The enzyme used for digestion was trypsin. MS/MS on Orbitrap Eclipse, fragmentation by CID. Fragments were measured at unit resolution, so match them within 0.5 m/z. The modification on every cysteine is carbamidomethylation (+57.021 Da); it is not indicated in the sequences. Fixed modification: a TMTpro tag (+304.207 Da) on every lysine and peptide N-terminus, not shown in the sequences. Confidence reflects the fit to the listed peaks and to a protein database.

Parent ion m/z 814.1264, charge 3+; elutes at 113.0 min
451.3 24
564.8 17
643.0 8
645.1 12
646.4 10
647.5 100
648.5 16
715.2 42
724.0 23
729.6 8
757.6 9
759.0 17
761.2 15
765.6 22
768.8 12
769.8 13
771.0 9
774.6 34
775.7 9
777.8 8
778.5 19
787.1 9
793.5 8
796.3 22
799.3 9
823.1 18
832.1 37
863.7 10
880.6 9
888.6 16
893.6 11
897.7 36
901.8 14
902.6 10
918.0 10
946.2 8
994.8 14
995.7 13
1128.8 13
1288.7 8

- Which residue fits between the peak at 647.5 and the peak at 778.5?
  A difference of 131.0 is observed; it matches methionine (M), residue mass 131.0.

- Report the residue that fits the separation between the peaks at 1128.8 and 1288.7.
  The interval measures 159.9 and matches cysteine (C) with carbamidomethylation, residue mass 160.0.

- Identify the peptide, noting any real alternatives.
  AIVWQLLCSATDMPVK
Reliability: very high, 99%
Also possible: none in contention

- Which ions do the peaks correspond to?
  y1 = 451.3, y3 = 647.5, y4 = 778.5, y5 = 893.6, y11++ = 769.8, b7 = 1128.8, b8 = 1288.7, b8++ = 645.1, b10++ = 724.0, b11++ = 774.6, b12++ = 832.1, b13++ = 897.7, b14++ = 946.2, y13-H2O++ = 918.0, b10-H2O++ = 715.2, b11-H2O++ = 765.6, b12-H2O++ = 823.1, b13-H2O++ = 888.6, y3 isotope = 648.5

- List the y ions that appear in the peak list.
  y1, y3, y4, y5 and y11.

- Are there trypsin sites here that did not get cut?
  Zero missed sites.

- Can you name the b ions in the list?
  b7, b8, b10, b11, b12, b13 and b14.